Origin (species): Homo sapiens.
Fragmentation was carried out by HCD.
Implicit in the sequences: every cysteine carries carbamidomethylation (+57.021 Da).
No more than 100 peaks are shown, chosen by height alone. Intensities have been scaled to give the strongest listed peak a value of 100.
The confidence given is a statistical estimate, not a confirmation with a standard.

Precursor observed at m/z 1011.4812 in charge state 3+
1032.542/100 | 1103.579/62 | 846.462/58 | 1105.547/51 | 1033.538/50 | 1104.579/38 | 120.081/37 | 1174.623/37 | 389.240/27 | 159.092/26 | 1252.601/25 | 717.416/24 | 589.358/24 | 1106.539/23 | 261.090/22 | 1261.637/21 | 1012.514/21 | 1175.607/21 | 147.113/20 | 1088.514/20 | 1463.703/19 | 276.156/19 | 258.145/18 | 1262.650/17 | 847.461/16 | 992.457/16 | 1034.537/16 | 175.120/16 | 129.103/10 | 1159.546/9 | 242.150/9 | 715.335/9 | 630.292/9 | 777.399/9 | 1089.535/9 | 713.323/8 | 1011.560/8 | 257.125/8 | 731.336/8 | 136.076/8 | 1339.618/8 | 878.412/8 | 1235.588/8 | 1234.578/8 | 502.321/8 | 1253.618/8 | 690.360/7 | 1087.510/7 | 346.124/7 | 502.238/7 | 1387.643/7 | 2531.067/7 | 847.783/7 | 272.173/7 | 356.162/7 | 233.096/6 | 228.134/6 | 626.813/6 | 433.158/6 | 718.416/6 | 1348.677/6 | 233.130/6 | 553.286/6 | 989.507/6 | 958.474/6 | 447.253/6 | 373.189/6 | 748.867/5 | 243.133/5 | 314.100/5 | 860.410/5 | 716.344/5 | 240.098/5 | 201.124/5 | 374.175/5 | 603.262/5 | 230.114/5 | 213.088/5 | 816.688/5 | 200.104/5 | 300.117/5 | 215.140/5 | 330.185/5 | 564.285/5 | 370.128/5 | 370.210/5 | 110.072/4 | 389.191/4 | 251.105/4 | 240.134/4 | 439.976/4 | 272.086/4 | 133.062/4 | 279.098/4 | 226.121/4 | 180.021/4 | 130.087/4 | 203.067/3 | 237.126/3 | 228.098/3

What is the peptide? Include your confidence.
EMIQQTFNLFSTEDSSAAWEQSLLEK (99%)

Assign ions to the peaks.
immonium F = 120.081, y1-H2O = 129.103, y1-NH3 = 130.087, y1 = 147.113, immonium W = 159.092, internal-SL = 201.124, internal-DS = 203.067, internal-LE-CO = 215.140, internal-NL = 228.134, internal-QT = 230.114, a2 = 233.096, internal-IQ = 242.150, internal-LE = 243.133, internal-QQ = 257.125, y2-H2O = 258.145, b2 = 261.090, y2 = 276.156, internal-TED = 346.124, b3-H2O = 356.162, internal-IQQ = 370.210, internal-MIQ = 373.189, b3 = 374.175, y3 = 389.240, internal-STED = 433.158, b4 = 502.238, y4 = 502.321, y5 = 589.358, b5 = 630.292, b6-H2O = 713.323, y6 = 717.416, y6 isotope = 718.416, b6 = 731.336, y7 = 846.462, y7 isotope = 847.461, b7-H2O = 860.410, b7 = 878.412, b8 = 992.457, y8 = 1032.542, y8 isotope = 1033.538, y8 2nd isotope = 1034.537, b9-H2O = 1087.510, b9-NH3 = 1088.514, y9 = 1103.579, y9 isotope = 1104.579, b9 = 1105.547, y10 = 1174.623, b10-H2O = 1234.578, b10-NH3 = 1235.588, b10 = 1252.601, y11 = 1261.637, y11 isotope = 1262.650, b11 = 1339.618, y12 = 1348.677, y13 = 1463.703